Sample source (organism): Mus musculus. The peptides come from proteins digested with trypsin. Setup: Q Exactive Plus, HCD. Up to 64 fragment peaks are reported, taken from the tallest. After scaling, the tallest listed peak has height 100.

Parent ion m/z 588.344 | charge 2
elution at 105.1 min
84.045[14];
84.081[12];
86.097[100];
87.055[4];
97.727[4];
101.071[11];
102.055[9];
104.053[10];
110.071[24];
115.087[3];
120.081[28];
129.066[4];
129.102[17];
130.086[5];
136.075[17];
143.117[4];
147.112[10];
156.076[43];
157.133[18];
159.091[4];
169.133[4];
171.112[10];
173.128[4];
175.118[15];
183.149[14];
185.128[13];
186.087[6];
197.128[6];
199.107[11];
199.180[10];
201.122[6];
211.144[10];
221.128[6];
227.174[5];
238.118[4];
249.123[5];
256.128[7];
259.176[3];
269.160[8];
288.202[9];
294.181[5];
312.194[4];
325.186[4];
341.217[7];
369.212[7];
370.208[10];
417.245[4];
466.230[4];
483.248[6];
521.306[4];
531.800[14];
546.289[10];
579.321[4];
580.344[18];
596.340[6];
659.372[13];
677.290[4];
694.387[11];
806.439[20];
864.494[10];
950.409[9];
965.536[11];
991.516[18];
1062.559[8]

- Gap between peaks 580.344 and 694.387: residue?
  The peaks are 114.043 apart, matching asparagine (N) with residue mass 114.043.

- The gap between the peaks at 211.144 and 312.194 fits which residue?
  Difference 101.050, in line with threonine (T) (residue mass 101.048).

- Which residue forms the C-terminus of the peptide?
  Residue: histidine (H).

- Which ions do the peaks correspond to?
  86.097 -> imm L/I, 87.055 -> imm N, 110.071 -> imm H, 143.117 -> int. GI-CO, 156.076 -> y1, 171.112 -> int. GI, 183.149 -> a2, 199.107 -> int. PT, 211.144 -> b2, 238.118 -> int. PTG-H2O, 256.128 -> int. PTG, 269.160 -> y2, 294.181 -> b3-H2O, 312.194 -> b3, 325.186 -> int. INP, 341.217 -> a4, 369.212 -> b4, 370.208 -> y3, 531.800 -> y10 2+, 580.344 -> y5, 596.340 -> b6, 694.387 -> y6, 864.494 -> y8, 965.536 -> y9

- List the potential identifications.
  * LPTGINPLTLH (near certain)

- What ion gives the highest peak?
  m/z: 86.097 | Ion: imm L/I | Description: the immonium ion of leucine or isoleucine

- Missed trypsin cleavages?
  No missed cleavages.

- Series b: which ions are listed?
  b2, b3, b4 and b6.

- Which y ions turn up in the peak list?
  y1, y2, y3, y5, y6, y8, y9 and y10.